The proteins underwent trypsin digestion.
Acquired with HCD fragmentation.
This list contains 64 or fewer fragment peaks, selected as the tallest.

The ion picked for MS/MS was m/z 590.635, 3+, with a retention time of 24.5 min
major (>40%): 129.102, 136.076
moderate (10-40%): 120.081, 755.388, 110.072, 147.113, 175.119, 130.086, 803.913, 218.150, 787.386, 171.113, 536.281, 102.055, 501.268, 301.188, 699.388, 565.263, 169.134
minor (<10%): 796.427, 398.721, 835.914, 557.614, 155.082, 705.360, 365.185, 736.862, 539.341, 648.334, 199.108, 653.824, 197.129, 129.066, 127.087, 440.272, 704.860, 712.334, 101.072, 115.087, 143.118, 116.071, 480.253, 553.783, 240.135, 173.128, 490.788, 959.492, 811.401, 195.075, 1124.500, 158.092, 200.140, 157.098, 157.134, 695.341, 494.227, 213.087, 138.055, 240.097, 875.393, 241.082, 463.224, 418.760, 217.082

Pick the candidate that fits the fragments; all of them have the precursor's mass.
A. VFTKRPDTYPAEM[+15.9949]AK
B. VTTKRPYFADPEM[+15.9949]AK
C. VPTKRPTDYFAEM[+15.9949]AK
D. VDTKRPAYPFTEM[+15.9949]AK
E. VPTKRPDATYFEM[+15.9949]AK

Best fit: C
How many b and y ions does each candidate match? 6 for A, 5 for B, 11 for C, 5 for D and 8 for E.

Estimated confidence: very strong, 99%
Explained peaks:
imm. E	102.055
imm. F	120.081
y1-H2O	129.102
y1-NH3	130.086
imm. Y	136.076
y1	147.113
a2	169.134
b2	197.129
y2-H2O	200.140
y2	218.150
y3-CH4SO	301.188
y3	365.185
y4	494.227
y5-CH4SO	501.268
y14 3+	557.614
y5	565.263
y6-CH4SO	648.334
y12-CH4SO 2+	704.860
y12-CH4SO 2+ M+1	705.360
y6	712.334
y12 2+	736.862
y13-CH4SO 2+	755.388
y13 2+	787.386
y14-CH4SO 2+	803.913
y7-CH4SO	811.401
y14 2+	835.914
y7	875.393